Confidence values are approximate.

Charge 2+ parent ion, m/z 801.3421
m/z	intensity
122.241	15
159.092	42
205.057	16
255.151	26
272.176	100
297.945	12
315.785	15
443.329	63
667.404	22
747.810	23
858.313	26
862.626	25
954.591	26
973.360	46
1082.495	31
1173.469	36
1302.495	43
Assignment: WIESIDC[+57.0215]EAYC[+57.0215]R
How sure: 0.90
Chemical formula: C68H100N18O23S2
Theoretical neutral mass: 1600.6650 Da
Share of listed intensity explained: 52%
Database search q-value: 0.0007
Order not fixed by the main ion series: W1-I2, S4-I5, C7-R12
Peak annotations:
159.092 Imm-W
272.176 a2
858.313 y6
973.360 y7
1173.469 y9
1302.495 y10

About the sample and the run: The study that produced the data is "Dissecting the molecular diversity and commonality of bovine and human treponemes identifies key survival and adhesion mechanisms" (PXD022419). The sample: material: cell pellet. Proteolytic enzyme: trypsin. Tandem mass spectra were obtained on Q Exactive.